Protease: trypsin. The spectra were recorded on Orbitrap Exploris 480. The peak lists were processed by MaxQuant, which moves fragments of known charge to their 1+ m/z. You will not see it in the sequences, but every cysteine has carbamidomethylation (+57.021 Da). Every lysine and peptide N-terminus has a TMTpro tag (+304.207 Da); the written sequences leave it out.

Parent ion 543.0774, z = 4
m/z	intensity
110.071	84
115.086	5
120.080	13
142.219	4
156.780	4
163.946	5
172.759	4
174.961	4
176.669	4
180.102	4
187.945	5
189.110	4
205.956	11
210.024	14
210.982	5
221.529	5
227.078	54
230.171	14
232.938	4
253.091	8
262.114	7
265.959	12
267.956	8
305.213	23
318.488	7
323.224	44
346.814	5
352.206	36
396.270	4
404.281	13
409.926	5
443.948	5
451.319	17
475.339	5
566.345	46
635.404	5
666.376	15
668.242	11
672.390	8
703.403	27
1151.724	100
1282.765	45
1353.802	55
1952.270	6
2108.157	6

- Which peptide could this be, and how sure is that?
  KVLSDMAIHDK - secure

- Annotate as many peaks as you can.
  110.071 immonium H, 253.091 int. HD, 305.213 whole tag, 352.206 y3 2+, 451.319 y1, 475.339 b3 2+, 566.345 y2, 703.403 y3, 1151.724 b5, 1282.765 b6, 1353.802 b7

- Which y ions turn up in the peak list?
  y1, y2 and y3.

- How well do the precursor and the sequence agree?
  The error is -0.2 ppm relative to the theoretical m/z of 543.0775.

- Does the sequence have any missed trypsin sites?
  1 altogether: after K1.

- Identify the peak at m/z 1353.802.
  The ion b7 gives the peak at m/z 1353.802; it corresponds to the first 7 residues (KVLSDMA), charge 1+.